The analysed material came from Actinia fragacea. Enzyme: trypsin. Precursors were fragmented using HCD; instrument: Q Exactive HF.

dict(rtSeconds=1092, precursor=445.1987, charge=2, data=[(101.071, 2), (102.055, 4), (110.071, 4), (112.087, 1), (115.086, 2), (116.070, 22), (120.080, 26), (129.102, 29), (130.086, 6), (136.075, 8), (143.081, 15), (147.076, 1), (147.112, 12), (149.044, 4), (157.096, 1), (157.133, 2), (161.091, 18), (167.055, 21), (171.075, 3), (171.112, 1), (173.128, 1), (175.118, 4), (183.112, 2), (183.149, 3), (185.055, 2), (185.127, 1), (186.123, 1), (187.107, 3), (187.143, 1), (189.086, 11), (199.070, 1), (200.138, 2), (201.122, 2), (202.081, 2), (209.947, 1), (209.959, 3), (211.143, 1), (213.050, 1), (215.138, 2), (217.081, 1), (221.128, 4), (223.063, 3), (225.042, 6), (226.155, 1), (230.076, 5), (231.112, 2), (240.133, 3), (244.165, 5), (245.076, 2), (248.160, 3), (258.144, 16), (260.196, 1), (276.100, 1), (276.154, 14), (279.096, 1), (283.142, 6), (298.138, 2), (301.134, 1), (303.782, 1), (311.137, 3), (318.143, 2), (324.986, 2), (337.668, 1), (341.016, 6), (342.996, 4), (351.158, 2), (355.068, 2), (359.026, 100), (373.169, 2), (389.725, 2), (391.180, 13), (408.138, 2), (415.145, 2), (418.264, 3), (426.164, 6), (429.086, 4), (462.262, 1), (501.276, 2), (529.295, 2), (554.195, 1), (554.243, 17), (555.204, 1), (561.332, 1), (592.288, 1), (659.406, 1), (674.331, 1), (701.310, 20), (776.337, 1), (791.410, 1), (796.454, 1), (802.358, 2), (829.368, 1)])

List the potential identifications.
1. STFYDEK: 0.99

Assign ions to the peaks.
- 147.112: y1
- 276.154: y2
- 391.180: y3
- 554.243: y4
- 701.310: y5
- 351.158: y5(2+)
- 802.358: y6
- 189.086: b2
- 129.102: y1-H2O
- 130.086: y1-NH3
- 258.144: y2-H2O
- 373.169: y3-H2O
- 171.075: b2-H2O
- 318.143: b3-H2O
- 161.091: a2
- 408.138: internal-YDE
- 426.164: internal-FYD
- 555.204: internal-FYDE
- 102.055: immonium E
- 120.080: immonium F
- 136.075: immonium Y